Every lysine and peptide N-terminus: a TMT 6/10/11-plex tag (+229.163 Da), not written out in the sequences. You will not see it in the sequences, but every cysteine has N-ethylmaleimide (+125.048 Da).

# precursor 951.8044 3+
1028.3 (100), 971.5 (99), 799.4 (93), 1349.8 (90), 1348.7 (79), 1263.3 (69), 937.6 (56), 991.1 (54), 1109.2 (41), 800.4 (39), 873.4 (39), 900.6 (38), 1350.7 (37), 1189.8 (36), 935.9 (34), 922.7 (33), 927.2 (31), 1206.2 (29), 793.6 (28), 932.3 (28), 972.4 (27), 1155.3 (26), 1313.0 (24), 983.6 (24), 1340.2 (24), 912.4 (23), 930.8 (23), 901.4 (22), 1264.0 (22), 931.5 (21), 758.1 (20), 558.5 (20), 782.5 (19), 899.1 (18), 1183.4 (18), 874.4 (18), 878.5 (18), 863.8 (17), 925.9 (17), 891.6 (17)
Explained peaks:
782.5 → y7-NH3
793.6 → b11^2
799.4 → y7
800.4 → y7 M+1
873.4 → b5
874.4 → b5 M+1
891.6 → b13-H2O^2
900.6 → b13^2
912.4 → y8
927.2 → b14-H2O^2
935.9 → b14^2
971.5 → b15^2
983.6 → y9
991.1 → y18^2
1028.3 → b16^2
1189.8 → b19^2
1206.2 → y21^2
1263.3 → y22^2
1340.2 → b22^2
Top candidate: VNCSDNEFTQALTAAIPPESLTR, carrying a sodium ion in place of a proton (+21.982 Da) at an undetermined site
Probability correct: 40%
Other contenders: none
Neutral mass: 2852.391 Da

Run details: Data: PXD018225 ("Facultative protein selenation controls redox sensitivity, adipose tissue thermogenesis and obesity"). Sample: Mus musculus. Digest: trypsin. Spectra were recorded on LTQ Orbitrap Velos using CID fragmentation. The fragment scans are low resolution (about ±0.5 m/z).